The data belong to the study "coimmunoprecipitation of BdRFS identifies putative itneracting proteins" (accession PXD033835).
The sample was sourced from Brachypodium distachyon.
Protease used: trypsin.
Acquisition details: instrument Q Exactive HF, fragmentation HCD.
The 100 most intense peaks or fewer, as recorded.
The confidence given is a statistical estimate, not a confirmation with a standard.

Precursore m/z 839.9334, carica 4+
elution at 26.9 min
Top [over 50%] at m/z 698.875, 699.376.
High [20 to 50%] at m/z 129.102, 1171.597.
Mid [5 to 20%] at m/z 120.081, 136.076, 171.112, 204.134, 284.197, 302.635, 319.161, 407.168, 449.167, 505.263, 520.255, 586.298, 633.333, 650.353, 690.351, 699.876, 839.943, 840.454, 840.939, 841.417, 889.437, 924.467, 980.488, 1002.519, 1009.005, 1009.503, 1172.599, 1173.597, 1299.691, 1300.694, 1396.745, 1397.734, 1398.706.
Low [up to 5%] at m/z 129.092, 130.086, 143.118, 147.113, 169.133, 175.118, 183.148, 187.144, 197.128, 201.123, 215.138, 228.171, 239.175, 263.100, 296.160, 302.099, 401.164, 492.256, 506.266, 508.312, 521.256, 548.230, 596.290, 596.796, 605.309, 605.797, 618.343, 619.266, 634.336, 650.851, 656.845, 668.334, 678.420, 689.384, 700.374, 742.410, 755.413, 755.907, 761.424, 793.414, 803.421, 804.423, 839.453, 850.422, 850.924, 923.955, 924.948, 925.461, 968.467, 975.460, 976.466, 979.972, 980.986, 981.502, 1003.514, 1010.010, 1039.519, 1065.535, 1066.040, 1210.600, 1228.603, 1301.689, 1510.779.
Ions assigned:
mz,ion
129.10,y1-H2O
1171.60,y12
633.33,b6
1172.60,y12 isotope
1397.73,b13
520.26,b5
204.13,y2
1299.69,y13
505.26,y5
407.17,b4
136.08,Imm-Y
1300.69,y13 isotope
319.16,y3
650.35,y13^2
120.08,Imm-F
1009.50,y20^2 isotope
690.35,b13-H2O^2
1173.60,y12 2nd isotope
449.17,int FDAD
284.20,int LGI
980.49,y19^2
586.30,y12^2
1009.01,y20^2
634.34,b6 isotope
147.11,y1
975.46,y10
923.96,y18^2
1301.69,y13 2nd isotope
521.26,b5 isotope
850.42,y17^2
1010.01,y20^2 2nd isotope
980.99,y19^2 isotope
850.92,y17^2 isotope
302.10,int DAD
979.97,b18^2
755.91,b14^2
1039.52,b9
803.42,y8
761.42,b7
401.16,int DADV
1510.78,b14
650.85,y13^2 isotope
618.34,y6
605.31,b11-H2O^2
492.26,a5
605.80,b11-NH3^2
976.47,y10 isotope
1065.54,y21^2
506.27,y5 isotope
689.38,y7
1066.04,y21^2 isotope
130.09,y1-NH3
804.42,y8 isotope
Rank 1: [-17.0265]-QASHLLKYDSTLGIFDADVKPVGDNAISVDGK
Chance of being right: 99%
Modifications: cyclisation to pyroglutamate on the N-terminus | Theoretical neutral mass: 3355.6936 Da | Precursor mass error: +3.2 ppm | Matched intensity: 47% | Backbone bonds with an ion: 21 of 31 | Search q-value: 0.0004 | Taxon: Brachypodium distachyon